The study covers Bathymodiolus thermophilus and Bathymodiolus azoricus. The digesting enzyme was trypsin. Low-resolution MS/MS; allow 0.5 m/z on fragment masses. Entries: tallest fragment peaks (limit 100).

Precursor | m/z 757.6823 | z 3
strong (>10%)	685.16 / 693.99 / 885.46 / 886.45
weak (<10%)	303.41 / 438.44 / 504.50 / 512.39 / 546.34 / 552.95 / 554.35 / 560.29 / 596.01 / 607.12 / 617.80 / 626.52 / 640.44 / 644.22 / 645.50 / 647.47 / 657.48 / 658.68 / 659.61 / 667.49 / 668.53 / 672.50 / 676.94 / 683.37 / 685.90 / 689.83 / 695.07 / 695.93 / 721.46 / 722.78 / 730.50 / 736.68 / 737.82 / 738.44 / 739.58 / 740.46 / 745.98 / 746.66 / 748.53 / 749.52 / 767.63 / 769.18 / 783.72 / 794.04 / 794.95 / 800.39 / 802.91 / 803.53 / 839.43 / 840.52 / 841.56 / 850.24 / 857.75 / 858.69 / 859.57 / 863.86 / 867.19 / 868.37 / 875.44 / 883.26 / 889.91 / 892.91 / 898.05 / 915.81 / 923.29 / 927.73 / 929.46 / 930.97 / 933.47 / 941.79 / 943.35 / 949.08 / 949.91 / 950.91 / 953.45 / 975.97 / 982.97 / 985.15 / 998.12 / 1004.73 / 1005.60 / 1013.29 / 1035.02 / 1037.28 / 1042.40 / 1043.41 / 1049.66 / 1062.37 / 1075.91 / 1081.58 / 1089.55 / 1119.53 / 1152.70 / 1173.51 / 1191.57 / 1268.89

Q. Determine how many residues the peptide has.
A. 19 residues.

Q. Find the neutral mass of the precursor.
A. The calculation (m/z − 1.00728) × 3 returns 2270.025 Da.

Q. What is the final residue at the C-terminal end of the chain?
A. R = arginine.

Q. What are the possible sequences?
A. IDFYQAFPVADENNTNEQR
Posterior probability: 0.99

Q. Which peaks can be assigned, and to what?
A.
  693.99 y12 2+
  885.46 b7
  886.45 b7 iso1
  685.16 y12-H2O 2+
  738.44 b6
  767.63 y13 2+
  667.49 b5
  802.91 y14 2+
  596.01 y10 2+
  647.47 y5
  546.34 y4
  645.50 y11 2+
  875.44 y7
  1081.58 b9

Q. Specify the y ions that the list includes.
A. y4, y5, y7, y10, y11, y12, y13 and y14.